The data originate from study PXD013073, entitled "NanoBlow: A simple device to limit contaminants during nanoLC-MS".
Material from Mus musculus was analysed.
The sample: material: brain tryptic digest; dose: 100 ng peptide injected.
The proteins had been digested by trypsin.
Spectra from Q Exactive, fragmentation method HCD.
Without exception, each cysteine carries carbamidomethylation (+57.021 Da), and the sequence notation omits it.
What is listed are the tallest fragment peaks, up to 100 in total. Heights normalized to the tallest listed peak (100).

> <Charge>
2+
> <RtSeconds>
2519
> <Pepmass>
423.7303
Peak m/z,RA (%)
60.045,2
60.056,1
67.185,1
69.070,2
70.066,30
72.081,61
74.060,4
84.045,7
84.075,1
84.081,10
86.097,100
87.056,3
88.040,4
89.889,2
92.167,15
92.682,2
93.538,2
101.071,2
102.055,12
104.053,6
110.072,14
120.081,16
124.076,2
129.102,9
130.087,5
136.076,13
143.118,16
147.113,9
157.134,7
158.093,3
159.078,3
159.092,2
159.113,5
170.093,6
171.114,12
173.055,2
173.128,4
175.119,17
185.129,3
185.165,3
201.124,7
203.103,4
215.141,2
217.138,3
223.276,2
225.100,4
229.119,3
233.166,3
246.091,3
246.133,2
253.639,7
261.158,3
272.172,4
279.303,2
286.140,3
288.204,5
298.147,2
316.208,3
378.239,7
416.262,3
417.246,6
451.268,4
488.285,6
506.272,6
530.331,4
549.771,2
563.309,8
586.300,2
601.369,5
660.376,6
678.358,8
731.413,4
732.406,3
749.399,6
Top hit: NMIAELR
ID confidence: 99%
Modified residues: none; Molecular formula: C35H63N11O11S; From protein: Hamartin (Tsc1, Q9EP53); Residues: 802-808
Matched peaks:
y1	175.119
y2	288.204
y3	417.246
y4	488.285
y5	601.369
y6	732.406
b2	246.091
y1-NH3	158.093
a1	87.056
Imm-E-H2O	84.045
Imm-L/I	86.097
Imm-E	102.055
Imm-M	104.053